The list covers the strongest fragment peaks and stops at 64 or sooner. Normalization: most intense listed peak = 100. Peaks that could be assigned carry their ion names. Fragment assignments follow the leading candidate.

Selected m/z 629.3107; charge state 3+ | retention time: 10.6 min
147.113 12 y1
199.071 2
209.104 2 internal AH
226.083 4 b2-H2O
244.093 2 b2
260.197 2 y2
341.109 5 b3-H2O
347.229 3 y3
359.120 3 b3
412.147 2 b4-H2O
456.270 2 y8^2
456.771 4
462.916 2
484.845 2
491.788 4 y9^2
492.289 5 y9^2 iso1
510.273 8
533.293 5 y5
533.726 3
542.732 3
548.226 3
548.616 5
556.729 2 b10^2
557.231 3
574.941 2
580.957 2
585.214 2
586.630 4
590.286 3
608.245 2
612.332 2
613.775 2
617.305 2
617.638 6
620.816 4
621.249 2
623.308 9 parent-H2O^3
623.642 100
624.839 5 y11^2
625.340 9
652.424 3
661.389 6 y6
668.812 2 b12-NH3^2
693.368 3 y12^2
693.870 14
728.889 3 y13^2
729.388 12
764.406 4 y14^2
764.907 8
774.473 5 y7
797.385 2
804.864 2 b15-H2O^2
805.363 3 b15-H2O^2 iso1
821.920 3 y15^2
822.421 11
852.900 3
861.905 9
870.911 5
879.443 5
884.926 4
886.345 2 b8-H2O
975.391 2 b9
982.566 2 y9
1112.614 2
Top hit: ENDAAHHEAHLKGESIK (almost certain)
Chemical formula: C79H124N26O28 | Monoisotopic mass: 1884.9078 Da | Mass error: +1.3 ppm | Matched intensity: 29% | Backbone bonds with an ion: 13 of 16 | Protein match: Ribosomal protein RPL21 (RPL21, A0A125YMU0) | Precursor neutral mass: 1884.910 Da | Residues whose order the peaks leave open: E1-N2, H7-E8, G13-E14

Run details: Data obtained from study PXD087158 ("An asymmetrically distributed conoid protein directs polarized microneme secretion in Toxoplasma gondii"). The sample comes from Toxoplasma gondii ME49. Sample conditions: extract: streptavidin enrichment of biotinylated proteins, in-gel tryptic digest. Proteins were proteolysed with trypsin.